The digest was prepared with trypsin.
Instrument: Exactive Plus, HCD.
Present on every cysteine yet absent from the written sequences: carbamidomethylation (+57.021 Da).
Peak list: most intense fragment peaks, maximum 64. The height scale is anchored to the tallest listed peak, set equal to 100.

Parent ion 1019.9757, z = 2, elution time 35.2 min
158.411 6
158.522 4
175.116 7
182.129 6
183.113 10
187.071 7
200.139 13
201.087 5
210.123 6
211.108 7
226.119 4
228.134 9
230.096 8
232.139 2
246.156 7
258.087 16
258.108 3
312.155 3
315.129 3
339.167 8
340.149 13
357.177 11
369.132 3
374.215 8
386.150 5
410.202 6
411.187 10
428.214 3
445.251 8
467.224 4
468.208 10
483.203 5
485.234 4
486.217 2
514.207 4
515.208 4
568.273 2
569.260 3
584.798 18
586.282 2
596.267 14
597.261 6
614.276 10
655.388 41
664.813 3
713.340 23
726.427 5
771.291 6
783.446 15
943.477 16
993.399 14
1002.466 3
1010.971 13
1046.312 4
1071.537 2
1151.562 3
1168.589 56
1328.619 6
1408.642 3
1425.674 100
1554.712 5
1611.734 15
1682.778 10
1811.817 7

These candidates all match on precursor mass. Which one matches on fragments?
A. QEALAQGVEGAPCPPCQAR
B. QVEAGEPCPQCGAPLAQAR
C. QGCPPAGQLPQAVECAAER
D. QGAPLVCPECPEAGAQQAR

Candidate B. The number of matched b and y ions is 6 for A, 24 for B, 1 for C and 3 for D.

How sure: 99%
Peaks accounted for: 1425.674 -> y13, 1168.589 -> y11, 655.388 -> y6, 713.340 -> y13++, 584.798 -> y11++, 943.477 -> y9, 1611.734 -> y15, 783.446 -> y8, 596.267 -> b6-H2O, 1010.971 -> p-H2O++, 200.139 -> a2, 340.149 -> b3-NH3, 357.177 -> b3, 411.187 -> b4-NH3, 468.208 -> b5-NH3, 614.276 -> b6, 1682.778 -> y16, 228.134 -> b2, 445.251 -> y4, 374.215 -> y3, 339.167 -> b3-H2O, 211.108 -> b2-NH3, 1811.817 -> y17, 187.071 -> GE internal, 175.116 -> y1, 246.156 -> y2, 1328.619 -> y12, 210.123 -> b2-H2O, 410.202 -> b4-H2O, 201.087 -> EA internal, 726.427 -> y7, 1554.712 -> y14, 483.203 -> PCPQ internal, 386.150 -> CPQ internal, 226.119 -> PQ internal, 485.234 -> b5, 467.224 -> b5-H2O, 514.207 -> PQCGA internal, 664.813 -> y12++, 428.214 -> b4, 1408.642 -> y13-NH3, 1151.562 -> y11-NH3, 258.108 -> EAG internal, 586.282 -> a6, 1071.537 -> y10